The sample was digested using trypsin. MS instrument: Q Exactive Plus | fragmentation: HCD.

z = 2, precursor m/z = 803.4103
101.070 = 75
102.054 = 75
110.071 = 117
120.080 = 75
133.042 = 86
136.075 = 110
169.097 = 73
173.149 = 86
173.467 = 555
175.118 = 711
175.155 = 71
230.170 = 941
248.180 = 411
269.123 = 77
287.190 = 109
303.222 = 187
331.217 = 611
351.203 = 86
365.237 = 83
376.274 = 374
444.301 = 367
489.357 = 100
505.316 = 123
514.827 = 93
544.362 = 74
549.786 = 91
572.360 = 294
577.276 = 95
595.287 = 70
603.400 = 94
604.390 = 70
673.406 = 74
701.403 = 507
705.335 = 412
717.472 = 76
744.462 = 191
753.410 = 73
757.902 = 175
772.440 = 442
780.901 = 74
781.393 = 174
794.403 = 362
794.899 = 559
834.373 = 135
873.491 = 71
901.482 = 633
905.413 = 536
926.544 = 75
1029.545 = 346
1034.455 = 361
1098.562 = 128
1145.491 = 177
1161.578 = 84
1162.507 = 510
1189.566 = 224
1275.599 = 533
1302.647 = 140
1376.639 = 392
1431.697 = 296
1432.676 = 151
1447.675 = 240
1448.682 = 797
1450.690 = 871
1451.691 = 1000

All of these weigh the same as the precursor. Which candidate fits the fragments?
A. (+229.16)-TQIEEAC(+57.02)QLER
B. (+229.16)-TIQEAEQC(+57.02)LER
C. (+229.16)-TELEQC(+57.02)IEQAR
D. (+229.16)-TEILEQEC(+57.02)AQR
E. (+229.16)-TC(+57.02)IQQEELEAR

Which one? B, (+229.16)-TIQEAEQC(+57.02)LER.

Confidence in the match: firm, 99%
Assigned peaks: {"y(1)": 175.12, "y(4)": 577.28, "y(5)": 705.34, "y(6)": 834.37, "y(7)": 905.41, "y(8)": 1034.46, "y(9)": 1162.51, "y(10)": 1275.60, "b(1)": 331.22, "b(2)": 444.30, "b(3)": 572.36, "b(4)": 701.40, "b(5)": 772.44, "b(6)": 901.48, "b(7)": 1029.55, "b(8)": 1189.57, "b(9)": 1302.65, "b(10)": 1431.70, "y(9)-NH3": 1145.49, "a(1)": 303.22, "a(3)": 544.36, "a(4)": 673.41, "a(6)": 873.49, "a(8)": 1161.58, "prec-H2O(2+)": 794.40, "prec-NH3(2+)": 794.90, "imm Q": 101.07, "imm E": 102.05, "imm C(cam)": 133.04, "tag ion": 230.17}